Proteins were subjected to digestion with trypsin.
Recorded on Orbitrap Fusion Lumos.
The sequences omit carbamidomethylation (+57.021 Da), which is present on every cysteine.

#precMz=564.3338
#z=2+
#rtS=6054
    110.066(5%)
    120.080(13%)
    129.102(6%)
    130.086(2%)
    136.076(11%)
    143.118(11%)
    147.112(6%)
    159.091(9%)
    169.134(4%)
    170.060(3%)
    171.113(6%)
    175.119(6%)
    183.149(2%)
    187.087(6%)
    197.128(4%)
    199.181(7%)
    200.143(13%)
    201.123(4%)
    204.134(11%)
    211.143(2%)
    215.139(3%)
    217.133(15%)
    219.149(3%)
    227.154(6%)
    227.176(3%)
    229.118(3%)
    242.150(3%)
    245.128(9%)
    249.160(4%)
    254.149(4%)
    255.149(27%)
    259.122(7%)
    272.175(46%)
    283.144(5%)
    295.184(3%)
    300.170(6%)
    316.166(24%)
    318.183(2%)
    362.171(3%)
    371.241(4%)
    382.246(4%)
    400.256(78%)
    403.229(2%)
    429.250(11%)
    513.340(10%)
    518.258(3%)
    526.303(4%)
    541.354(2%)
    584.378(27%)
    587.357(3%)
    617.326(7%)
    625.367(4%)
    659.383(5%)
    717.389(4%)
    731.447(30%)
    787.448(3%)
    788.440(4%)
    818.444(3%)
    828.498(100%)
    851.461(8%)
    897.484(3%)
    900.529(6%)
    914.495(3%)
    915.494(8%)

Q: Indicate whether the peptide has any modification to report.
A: The answer is no.

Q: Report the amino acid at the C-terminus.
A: K, lysine.

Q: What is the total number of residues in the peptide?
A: It contains 10 residues.

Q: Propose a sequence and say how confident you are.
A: WLPFALPVGK
P(correct): 0.99

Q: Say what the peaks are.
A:
- immonium F, 120.080
- y1-18, 129.102
- y1-17, 130.086
- y1, 147.112
- immonium W, 159.091
- internal-PV-28, 169.134
- internal-LP-28, 183.149
- internal-PV, 197.128
- y2, 204.134
- internal-LP, 211.143
- internal-PF-28, 217.133
- internal-PF, 245.128
- internal-PVG, 254.149
- a2, 272.175
- b2, 300.170
- internal-PFA, 316.166
- y4-18, 382.246
- y4, 400.256
- internal-LPFA, 429.250
- y5, 513.340
- internal-PFALP, 526.303
- y6, 584.378
- internal-PFALPV, 625.367
- y7, 731.447
- y8, 828.498

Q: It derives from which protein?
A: Homogentisate 1,2-dioxygenase (g.16673, A0A1B6FUV5, Cuerna arida), residues 103 to 112; the same sequence is also encoded elsewhere (other genes: 1).

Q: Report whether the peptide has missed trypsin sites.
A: No missed cleavages.

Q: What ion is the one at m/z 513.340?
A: For m/z 513.340, the assignment is y5: the last 5 residues (LPVGK), charge 1+.